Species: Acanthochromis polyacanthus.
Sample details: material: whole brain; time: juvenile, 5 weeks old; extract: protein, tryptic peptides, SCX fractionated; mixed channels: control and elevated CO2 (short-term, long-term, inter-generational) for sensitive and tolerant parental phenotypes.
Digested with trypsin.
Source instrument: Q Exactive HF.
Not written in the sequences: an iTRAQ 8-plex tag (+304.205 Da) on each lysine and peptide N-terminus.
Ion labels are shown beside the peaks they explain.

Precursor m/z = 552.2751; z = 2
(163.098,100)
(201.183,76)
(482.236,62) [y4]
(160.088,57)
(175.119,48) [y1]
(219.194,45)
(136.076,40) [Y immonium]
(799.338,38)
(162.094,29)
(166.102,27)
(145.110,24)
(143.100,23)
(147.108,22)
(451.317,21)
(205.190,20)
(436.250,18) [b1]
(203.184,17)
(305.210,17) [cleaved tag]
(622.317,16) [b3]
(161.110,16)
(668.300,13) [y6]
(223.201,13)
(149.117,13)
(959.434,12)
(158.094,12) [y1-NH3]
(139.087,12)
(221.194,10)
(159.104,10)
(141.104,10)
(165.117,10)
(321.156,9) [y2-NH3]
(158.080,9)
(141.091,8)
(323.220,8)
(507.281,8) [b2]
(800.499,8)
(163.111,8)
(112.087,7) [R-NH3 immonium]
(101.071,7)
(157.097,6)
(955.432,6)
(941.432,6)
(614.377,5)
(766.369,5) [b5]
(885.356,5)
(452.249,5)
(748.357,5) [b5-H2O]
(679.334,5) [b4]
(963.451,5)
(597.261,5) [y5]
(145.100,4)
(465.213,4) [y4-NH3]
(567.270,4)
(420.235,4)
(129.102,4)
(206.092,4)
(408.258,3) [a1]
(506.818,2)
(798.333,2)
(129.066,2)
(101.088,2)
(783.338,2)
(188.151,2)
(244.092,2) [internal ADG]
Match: MADGSYR 0.99
Mods: only the fixed ones; Calculated mass: 1102.5384 Da; Precursor mass error: -2.5 ppm; Share of listed intensity explained: 28%; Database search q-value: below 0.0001; Order not fixed by the main ion series: none